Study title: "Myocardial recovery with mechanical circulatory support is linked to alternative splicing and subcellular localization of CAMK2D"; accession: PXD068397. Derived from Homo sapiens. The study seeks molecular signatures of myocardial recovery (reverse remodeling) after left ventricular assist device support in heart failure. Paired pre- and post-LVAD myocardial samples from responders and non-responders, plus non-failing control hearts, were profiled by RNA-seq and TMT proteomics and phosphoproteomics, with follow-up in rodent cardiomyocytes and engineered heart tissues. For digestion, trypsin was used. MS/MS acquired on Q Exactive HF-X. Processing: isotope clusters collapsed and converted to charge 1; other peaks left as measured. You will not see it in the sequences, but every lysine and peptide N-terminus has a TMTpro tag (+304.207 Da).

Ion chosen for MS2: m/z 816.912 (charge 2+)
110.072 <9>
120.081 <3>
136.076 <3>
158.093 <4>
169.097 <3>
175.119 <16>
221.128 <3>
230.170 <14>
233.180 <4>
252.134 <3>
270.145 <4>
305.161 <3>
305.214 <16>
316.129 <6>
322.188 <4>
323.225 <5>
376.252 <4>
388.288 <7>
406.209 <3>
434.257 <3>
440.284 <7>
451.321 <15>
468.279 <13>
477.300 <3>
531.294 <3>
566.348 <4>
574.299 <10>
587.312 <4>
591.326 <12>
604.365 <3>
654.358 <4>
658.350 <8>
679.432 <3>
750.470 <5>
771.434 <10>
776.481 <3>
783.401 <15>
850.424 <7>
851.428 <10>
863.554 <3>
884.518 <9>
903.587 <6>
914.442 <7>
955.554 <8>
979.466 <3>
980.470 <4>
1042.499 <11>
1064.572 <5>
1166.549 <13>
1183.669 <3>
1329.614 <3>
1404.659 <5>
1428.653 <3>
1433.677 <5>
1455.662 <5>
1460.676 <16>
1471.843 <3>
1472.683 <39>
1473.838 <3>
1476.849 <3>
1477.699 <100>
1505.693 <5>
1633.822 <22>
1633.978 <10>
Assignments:
- 305.214: tag ion
- 175.119: y1+
- 783.401: b3+
- 468.279: b1+
- 591.326: y5+
- 1042.499: b5+
- 574.299: y5-NH3+
- 914.442: b4+
- 440.284: a1+
- 850.424: y7+
- 270.145: int. PAT
- 654.358: b2+
- 322.188: y2+
- 158.093: y1-NH3+
- 305.161: y2-NH3+
- 120.081: F immonium
- 252.134: int. PAT-H2O
- 406.209: y3-NH3+
- 136.076: Y immonium
- 979.466: y8+
Putative peptide: YWEMQPATFR (prob. 0.99)
Modified residues: only the fixed ones; Elemental formula: C70[13C]7H110N16[15N]2O19S; Theoretical neutral mass: 1631.8091 Da; Intensity explained: 27%; Bond coverage: 7 of 9; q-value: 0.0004; Protein: Asporin (ASPN, Q9BXN1); Location: 356-365; Species: Homo sapiens; Measured neutral mass: 1631.809 Da; Order not shown by the fragments: P6-T8